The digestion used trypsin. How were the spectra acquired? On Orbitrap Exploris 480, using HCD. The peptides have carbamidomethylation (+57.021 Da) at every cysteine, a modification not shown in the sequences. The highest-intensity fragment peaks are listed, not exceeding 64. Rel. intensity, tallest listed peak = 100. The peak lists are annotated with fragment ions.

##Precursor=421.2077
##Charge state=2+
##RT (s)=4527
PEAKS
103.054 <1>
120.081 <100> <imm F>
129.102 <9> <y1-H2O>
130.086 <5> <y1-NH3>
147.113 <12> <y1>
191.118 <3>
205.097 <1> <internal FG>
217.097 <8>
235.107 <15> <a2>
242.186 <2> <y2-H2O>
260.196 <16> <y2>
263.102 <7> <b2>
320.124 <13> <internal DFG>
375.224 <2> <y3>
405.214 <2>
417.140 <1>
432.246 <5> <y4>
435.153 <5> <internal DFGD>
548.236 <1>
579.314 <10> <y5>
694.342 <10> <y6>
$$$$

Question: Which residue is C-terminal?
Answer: It is lysine (K).

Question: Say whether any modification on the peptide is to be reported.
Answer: The answer is no.

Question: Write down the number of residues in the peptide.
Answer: Its length is 7 residues.

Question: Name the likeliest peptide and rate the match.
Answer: FDFGDLK
Reliability: near certain

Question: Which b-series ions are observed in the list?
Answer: b2.

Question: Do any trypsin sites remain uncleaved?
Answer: Zero missed sites.

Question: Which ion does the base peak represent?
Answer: That's imm F at m/z 120.081, in other words the immonium ion of phenylalanine.